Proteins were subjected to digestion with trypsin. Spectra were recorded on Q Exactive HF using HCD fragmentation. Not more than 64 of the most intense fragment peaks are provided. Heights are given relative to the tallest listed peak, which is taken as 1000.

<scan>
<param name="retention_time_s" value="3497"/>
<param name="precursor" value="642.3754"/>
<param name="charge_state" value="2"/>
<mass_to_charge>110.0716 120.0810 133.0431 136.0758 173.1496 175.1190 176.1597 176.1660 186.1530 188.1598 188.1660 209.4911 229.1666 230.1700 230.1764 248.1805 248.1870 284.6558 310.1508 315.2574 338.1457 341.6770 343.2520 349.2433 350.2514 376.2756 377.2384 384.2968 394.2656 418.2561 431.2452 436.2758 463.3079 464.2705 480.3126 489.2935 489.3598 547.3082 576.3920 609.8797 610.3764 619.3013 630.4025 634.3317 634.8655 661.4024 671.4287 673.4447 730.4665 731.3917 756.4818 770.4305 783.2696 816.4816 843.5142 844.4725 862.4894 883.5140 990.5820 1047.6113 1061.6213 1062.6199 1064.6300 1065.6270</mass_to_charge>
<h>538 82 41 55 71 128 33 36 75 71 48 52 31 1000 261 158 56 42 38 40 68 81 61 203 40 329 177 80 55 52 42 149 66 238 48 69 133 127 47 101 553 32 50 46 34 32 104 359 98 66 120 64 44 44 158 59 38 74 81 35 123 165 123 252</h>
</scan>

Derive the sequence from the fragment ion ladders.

The precursor has m/z 642.3754 and charge 2+, which gives a neutral mass of 1282.736 Da.

y ladder from the C-terminus, baseline water + proton = 19.018:
y1 376.2756: +357.2578 = K(+229.16)
y2 489.3598: +113.0842 = L/I
y3 576.3920: +87.0322 = S
y4 673.4447: +97.0527 = P
From: last y ion; to: whole peptide (MH+); difference: 610.30 = a stretch of undetermined residues

Start at 1.007 (a proton) and follow the b series from the N-terminus:
b1 377.2384: +376.2311 = F with the terminal +229.16
b2 464.2705: +87.0321 = S

b 464.2705 plus y 673.4447 differs from the neutral mass plus two protons by 147.04 = M(+15.99)

[+229.1629]-FSM[+15.9949]PSLK[+229.1629], calculated mass 1282.736 Da, is the peptide that was matched. Caveat: nothing in these steps tells L from I.

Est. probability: 99%
Labelled peaks: [(376.28, "y1"), (489.36, "y2"), (576.39, "y3"), (673.44, "y4"), (377.24, "b1"), (464.27, "b2"), (756.48, "y5-CH4SO"), (843.51, "y6-CH4SO"), (547.31, "b3-CH4SO"), (731.39, "b5-CH4SO"), (844.47, "b6-CH4SO"), (349.24, "a1"), (436.28, "a2"), (610.38, "precursor-CH4SO^2"), (120.08, "F immonium"), (230.17, "intact tag")]